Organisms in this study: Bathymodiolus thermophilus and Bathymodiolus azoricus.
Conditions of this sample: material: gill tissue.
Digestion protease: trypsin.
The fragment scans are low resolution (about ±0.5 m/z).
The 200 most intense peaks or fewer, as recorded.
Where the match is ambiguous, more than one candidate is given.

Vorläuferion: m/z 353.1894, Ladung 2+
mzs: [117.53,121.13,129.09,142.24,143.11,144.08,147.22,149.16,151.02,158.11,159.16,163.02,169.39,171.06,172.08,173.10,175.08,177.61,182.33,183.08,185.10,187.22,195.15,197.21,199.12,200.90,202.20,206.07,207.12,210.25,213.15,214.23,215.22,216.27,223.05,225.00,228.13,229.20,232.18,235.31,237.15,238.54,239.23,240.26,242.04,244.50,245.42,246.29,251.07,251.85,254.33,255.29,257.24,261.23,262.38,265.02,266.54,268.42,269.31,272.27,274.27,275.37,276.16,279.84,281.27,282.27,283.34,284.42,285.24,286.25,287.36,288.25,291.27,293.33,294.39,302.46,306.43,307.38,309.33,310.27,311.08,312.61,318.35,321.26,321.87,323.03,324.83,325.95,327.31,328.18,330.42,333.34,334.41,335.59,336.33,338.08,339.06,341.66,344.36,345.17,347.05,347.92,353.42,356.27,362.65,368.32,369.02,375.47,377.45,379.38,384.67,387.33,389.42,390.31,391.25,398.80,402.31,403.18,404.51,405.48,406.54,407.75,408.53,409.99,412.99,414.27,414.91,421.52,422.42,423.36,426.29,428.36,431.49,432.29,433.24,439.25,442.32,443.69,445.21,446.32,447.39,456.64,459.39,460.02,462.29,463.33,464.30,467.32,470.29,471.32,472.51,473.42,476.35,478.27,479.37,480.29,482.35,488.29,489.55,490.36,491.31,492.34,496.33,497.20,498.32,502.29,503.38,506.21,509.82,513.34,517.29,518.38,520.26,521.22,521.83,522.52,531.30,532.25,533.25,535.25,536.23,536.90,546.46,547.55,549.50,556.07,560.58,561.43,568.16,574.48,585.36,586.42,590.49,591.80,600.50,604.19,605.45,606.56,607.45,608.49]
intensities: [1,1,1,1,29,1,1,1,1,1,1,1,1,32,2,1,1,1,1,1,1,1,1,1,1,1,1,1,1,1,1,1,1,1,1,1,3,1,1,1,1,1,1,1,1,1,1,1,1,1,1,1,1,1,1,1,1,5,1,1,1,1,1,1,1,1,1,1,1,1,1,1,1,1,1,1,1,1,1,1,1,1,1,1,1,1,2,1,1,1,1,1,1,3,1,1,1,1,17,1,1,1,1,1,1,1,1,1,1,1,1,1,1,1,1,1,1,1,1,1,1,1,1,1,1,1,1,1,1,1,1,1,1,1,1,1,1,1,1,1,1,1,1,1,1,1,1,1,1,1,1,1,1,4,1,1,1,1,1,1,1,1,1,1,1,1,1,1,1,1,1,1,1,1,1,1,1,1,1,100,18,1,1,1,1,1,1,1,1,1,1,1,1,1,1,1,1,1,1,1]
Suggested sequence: GLGGM[+15.9949]VR
Match probability: 99%
Other candidates: none in contention
Modified residues: oxidation on M5 | Molecular formula: C28H52N10O9S | Monoisotopic mass: 704.3639 Da | Precursor error: +0.4 ppm | Matched intensity: 84% | Backbone bonds with an ion: 2 of 6 | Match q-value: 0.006 | Neutral mass: 704.364 Da | Residues whose order the peaks leave open: G1-L2, G4-R7
Peak annotations: 478.27 y4, 535.25 y5, 268.42 y5^2, 171.06 b2, 228.13 b3, 143.11 a2, 344.36 p-18^2, 479.37 y4 isotope, 536.23 y5 isotope